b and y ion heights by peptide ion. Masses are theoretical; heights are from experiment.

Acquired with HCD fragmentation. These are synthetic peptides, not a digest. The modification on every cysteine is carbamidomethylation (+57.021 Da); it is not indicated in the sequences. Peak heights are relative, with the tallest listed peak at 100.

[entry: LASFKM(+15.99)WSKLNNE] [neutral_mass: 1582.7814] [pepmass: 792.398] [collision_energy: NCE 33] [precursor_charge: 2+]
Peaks
185.128 = 100 <b2>
262.103 = 55 <y2>
272.160 = 62 <b3>
376.146 = 35 <y3>
489.230 = 20 <y4>
547.324 = 22 <b5>
604.828 = 16 <b10²⁺>
617.325 = 16 <y5>
694.359 = 16 <b6>
704.357 = 30 <y6>
735.856 = 16 <y12²⁺>
890.437 = 23 <y7>
1037.472 = 22 <y8>

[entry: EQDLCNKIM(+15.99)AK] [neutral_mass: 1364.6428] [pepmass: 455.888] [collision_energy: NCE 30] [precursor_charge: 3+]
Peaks
147.113 = 15 <y1>
218.150 = 17 <y2>
258.108 = 2 <b2>
360.707 = 19 <y6²⁺>
365.185 = 24 <y3>
440.723 = 100 <y7²⁺>
478.269 = 28 <y4>
497.265 = 44 <y8²⁺>
554.778 = 67 <y9²⁺>
606.364 = 15 <y5>
720.407 = 20 <y6>
880.438 = 17 <y7>

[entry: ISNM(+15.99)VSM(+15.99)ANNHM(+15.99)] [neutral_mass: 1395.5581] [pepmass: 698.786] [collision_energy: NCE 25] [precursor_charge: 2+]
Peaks
166.053 = 10 <y1>
201.123 = 5 <b2>
303.112 = 10 <y2>
315.166 = 13 <b3>
417.155 = 7 <y3>
462.202 = 34 <b4>
531.198 = 21 <y4>
541.707 = 12 <y9²⁺>
561.270 = 29 <b5>
598.728 = 57 <y10²⁺>
602.235 = 29 <y5>
616.263 = 8 <b11²⁺>
642.244 = 39 <y11²⁺>
648.302 = 5 <b6>
749.271 = 21 <y6>
795.338 = 7 <b7>
836.303 = 100 <y7>
866.375 = 4 <b8>
935.371 = 39 <y8>
1082.406 = 12 <y9>
1196.449 = 4 <y10>
1283.481 = 3 <y11>

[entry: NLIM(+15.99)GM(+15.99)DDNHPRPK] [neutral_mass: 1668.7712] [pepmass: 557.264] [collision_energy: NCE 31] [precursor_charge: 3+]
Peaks
147.113 = 28 <y1>
228.134 = 72 <b2>
244.166 = 24 <y2>
341.218 = 20 <b3>
374.714 = 5 <y6²⁺>
400.267 = 2 <y3>
432.228 = 5 <y7²⁺>
488.254 = 12 <b4>
497.319 = 59 <y4>
563.259 = 5 <y9²⁺>
591.770 = 54 <y10²⁺>
665.287 = 100 <y11²⁺>
721.829 = 96 <y12²⁺>
748.421 = 15 <y6>
778.371 = 5 <y13²⁺>
863.448 = 11 <y7>
1182.532 = 4 <y10>

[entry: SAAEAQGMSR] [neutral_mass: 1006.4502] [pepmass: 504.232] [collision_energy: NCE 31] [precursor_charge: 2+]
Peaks
159.076 = 59 <b2>
175.119 = 4 <y1>
230.114 = 29 <b3>
262.151 = 10 <y2>
289.639 = 2 <y5²⁺>
325.158 = 4 <y6²⁺>
359.156 = 10 <b4>
393.191 = 5 <y3>
425.198 = 3 <y8²⁺>
430.193 = 5 <b5>
450.213 = 55 <y4>
578.271 = 47 <y5>
615.273 = 1 <b7>
649.309 = 100 <y6>
778.351 = 56 <y7>
849.388 = 63 <y8>
920.425 = 2 <y9>

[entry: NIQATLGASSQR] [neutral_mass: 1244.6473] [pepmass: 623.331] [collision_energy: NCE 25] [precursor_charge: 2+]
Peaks
175.119 = 3 <y1>
228.134 = 38 <b2>
303.178 = 2 <y2>
356.193 = 33 <b3>
390.210 = 9 <y3>
427.230 = 19 <b4>
477.242 = 20 <y4>
509.767 = 28 <y10²⁺>
528.278 = 10 <b5>
548.279 = 16 <y5>
566.309 = 4 <y11²⁺>
605.300 = 100 <y6>
641.362 = 6 <b6>
698.383 = 2 <b7>
718.384 = 36 <y7>
769.420 = 3 <b8>
819.432 = 53 <y8>
856.452 = 1 <b9>
890.469 = 64 <y9>
1018.528 = 68 <y10>

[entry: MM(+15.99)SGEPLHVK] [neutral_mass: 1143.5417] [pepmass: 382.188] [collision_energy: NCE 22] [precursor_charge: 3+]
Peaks
147.113 = 42 <y1>
246.181 = 16 <y2>
279.083 = 26 <b2>
297.192 = 84 <y5²⁺>
366.115 = 5 <b3>
383.240 = 37 <y3>
390.224 = 11 <y7²⁺>
423.137 = 21 <b4>
433.740 = 58 <y8²⁺>
496.324 = 16 <y4>
507.258 = 42 <y9²⁺>
552.179 = 32 <b5>
593.377 = 100 <y5>
649.232 = 5 <b6>
779.441 = 11 <y7>

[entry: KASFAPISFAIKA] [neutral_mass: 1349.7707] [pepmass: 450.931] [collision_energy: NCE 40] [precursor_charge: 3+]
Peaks
200.139 = 9 <b2>
218.150 = 61 <y2>
275.173 = 2 <y5²⁺>
287.171 = 6 <b3>
301.668 = 2 <b6²⁺>
331.234 = 14 <y3>
358.211 = 5 <b7²⁺>
402.271 = 17 <y4>
434.240 = 16 <b4>
459.276 = 4 <y9²⁺>
505.277 = 100 <b5>
549.340 = 6 <y5>
602.330 = 11 <b6>
636.372 = 13 <y6>
715.414 = 5 <b7>
749.456 = 2 <y7>
802.446 = 1 <b8>

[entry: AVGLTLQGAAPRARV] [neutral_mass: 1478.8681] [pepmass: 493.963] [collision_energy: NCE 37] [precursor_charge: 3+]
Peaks
171.113 = 35 <b2>
228.134 = 23 <b3>
299.693 = 1 <y5²⁺>
335.211 = 2 <y6²⁺>
345.224 = 3 <y3>
370.730 = 1 <y7²⁺>
399.241 = 9 <y8²⁺>
463.270 = 21 <y9²⁺>
519.812 = 25 <y10²⁺>
570.336 = 55 <y11²⁺>
598.378 = 3 <y5>
626.878 = 9 <y12²⁺>
655.389 = 100 <y13²⁺>
669.415 = 2 <y6>
704.923 = 2 <y14²⁺>
740.453 = 1 <y7>
797.474 = 7 <y8>
925.533 = 5 <y9>
1038.617 = 2 <y10>

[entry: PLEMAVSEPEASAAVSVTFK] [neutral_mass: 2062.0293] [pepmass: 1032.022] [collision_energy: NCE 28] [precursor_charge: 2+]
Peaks
147.113 = 7 <y1>
211.144 = 4 <b2>
340.187 = 37 <b3>
395.229 = 7 <y3>
471.227 = 22 <b4>
542.264 = 56 <b5>
581.329 = 19 <y5>
641.333 = 44 <b6>
728.365 = 15 <b7>
857.407 = 26 <b8>
909.504 = 7 <y9>
983.496 = 7 <y19²⁺>
1206.636 = 100 <y12>
1335.679 = 19 <y13>
1422.711 = 63 <y14>
1482.714 = 4 <b15>
1521.780 = 22 <y15>
1592.817 = 7 <y16>